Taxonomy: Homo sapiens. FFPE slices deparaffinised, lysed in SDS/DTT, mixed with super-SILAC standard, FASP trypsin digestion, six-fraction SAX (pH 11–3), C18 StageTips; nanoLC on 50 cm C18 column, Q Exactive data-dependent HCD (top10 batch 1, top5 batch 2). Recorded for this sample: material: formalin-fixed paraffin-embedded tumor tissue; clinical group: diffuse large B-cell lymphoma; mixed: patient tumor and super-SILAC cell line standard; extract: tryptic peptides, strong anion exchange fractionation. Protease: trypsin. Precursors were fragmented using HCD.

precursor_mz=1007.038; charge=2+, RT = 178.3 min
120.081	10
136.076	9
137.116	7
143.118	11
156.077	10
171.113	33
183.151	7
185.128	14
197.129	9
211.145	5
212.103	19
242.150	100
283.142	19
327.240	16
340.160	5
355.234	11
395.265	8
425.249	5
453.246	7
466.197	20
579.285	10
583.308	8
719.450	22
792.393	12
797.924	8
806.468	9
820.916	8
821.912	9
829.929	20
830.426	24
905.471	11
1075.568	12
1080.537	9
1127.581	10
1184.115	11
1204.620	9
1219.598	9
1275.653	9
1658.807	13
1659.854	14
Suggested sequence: GIALPANTAEGLLNVIGM[Oxidation]DK [0.99]
Modifications: oxidation on M18 | Molecular formula: C87H149N23O29S | Theoretical neutral mass: 2012.0612 Da | Source protein: Adenosine deaminase (ADA, P00813) | Protein positions: 35-54 | Protein's organism: Homo sapiens | Measured neutral mass: 2012.061 Da | Residues the ladder does not order: G1-I2, P5-T8, G11-L12, N14-V15, G17-K20
Ions assigned: b(3) at 242.150; b(2) at 171.113; y(16)++ isotope at 830.426; y(16)++ at 829.929; y(4) at 466.197; internal PAN at 283.142; a(4) at 327.240; internal IA at 185.128; y(7) at 792.393; y(10) at 1075.568; a(2) at 143.118; y(8) at 905.471; b(4) at 355.234; y(5) at 579.285; y(11) at 1204.620; y(12) at 1275.653; y(16)-H2O++ at 820.916; y(16)-CH4SO++ at 797.924; internal IALP at 395.265; internal LP-CO at 183.151; internal LP at 211.145